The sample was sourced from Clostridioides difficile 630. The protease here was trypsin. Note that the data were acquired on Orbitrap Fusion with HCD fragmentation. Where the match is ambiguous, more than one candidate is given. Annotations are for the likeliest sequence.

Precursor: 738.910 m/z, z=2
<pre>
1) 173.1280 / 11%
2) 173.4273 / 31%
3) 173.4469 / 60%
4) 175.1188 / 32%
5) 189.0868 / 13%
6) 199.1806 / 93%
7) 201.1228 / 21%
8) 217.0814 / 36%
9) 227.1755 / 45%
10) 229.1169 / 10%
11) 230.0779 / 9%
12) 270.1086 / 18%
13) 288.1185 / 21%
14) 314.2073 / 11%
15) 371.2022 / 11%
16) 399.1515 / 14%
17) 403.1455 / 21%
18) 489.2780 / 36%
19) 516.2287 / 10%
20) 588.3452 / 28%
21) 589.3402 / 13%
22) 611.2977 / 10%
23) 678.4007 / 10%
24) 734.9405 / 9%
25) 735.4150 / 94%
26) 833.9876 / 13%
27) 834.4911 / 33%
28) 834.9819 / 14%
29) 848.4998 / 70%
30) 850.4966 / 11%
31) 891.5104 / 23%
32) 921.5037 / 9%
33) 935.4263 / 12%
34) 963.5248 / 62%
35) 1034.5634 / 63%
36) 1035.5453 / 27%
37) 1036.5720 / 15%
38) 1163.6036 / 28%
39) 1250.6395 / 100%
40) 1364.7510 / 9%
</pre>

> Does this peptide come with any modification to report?
None to report.

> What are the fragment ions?
173.1280 int LS-CO | 175.1188 y1 | 189.0868 int SE-CO | 199.1806 a2 | 201.1228 int LS | 217.0814 int SE | 227.1755 b2 | 229.1169 int DI | 270.1086 int SEA-H2O | 288.1185 int SEA | 314.2073 b3 | 371.2022 y3-NH3 | 403.1455 int SEAD | 489.2780 y4 | 588.3452 y5 | 611.2977 b6-H2O | 735.4150 y6 | 848.4998 y7 | 963.5248 y8 | 1034.5634 y9 | 1163.6036 y10 | 1250.6395 y11

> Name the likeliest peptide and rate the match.
- LLSEADIFVTNVR 99%

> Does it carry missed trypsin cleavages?
The peptide contains none.

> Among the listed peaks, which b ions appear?
b2 and b3.

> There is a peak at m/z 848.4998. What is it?
What appears at m/z 848.4998 is y7, namely the last 7 residues (IFVTNVR), charge 1+.

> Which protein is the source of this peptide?
(R)-2-hydroxy-4-methylpentanoate CoA-transferase (hadA, Q5U921), residues 87 to 99.